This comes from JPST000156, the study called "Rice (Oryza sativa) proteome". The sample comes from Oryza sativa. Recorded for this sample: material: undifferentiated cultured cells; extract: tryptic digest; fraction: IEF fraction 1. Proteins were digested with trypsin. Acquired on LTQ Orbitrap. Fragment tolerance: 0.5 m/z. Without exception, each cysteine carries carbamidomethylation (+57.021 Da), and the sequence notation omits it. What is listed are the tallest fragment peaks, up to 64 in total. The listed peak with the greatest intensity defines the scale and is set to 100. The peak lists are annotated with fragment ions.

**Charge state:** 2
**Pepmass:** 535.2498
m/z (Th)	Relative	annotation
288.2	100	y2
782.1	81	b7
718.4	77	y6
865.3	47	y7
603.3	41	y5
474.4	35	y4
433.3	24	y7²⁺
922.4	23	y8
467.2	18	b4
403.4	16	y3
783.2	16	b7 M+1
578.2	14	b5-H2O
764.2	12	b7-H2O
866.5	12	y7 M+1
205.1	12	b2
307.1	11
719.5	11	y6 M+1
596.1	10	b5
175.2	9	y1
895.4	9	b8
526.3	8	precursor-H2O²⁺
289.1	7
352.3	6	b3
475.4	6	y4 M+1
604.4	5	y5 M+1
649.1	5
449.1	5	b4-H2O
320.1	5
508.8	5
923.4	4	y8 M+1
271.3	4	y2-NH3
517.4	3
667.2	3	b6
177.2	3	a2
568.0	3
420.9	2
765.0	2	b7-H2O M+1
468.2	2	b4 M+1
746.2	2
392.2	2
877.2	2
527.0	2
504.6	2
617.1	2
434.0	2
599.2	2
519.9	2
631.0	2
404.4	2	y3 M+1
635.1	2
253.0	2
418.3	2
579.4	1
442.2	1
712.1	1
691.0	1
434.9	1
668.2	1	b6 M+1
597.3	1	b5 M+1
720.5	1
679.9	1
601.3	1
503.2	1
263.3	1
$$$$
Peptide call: FGFDEADIR
Reliability: 99%
Modified residues: none
Chemical formula: C48H68N12O16
Calculated monoisotopic mass: 1068.4876 Da
Precursor mass error: -2.4 ppm
Intensity explained: 89%
Measured neutral mass: 1068.485 Da
Residues the ladder does not order: none